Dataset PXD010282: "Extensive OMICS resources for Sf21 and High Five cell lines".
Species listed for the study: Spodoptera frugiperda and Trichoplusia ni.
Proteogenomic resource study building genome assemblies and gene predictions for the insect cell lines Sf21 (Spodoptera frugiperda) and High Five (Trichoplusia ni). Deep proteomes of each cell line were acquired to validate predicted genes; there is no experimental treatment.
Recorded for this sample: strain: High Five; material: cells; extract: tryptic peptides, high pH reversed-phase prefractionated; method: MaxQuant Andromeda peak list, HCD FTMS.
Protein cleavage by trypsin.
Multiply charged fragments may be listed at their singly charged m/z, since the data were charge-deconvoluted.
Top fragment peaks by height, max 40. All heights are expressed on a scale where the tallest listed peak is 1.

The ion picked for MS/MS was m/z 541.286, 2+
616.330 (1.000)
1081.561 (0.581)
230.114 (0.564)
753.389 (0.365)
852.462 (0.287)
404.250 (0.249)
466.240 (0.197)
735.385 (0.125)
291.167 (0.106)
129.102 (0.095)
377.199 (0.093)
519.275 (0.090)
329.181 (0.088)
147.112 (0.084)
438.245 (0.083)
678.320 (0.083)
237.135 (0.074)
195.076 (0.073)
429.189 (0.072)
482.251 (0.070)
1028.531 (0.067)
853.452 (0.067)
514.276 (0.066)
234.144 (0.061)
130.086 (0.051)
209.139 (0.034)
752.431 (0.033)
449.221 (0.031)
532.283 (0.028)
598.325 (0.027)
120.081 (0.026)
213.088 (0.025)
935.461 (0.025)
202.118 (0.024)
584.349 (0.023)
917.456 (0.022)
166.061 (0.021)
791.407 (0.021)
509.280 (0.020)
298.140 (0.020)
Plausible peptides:
1) TQVHPDLGSK	99%
Modifications: none
Elemental formula: C46H76N14O16
Intensity explained: 90%
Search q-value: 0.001
Cleavage: one end was not made by the enzyme
Fragment assignments:
- y_1-H2O, 129.102
- y_1-NH3, 130.086
- y_1, 147.112
- a_2, 202.118
- int(VH-CO), 209.139
- b_2-NH3, 213.088
- b_2, 230.114
- y_2, 234.144
- int(VH), 237.135
- y_3, 291.167
- b_3, 329.181
- y_7++, 377.199
- y_4, 404.250
- a_4, 438.245
- b_4, 466.240
- y_9-NH3++, 482.251
- y_5, 519.275
- precursor-H2O++, 532.283
- y_6-H2O, 598.325
- y_6, 616.330
- b_6, 678.320
- y_7-H2O, 735.385
- y_7, 753.389
- b_7, 791.407
- y_8, 852.462
- b_9-H2O, 917.456
- b_9, 935.461
- precursor, 1081.561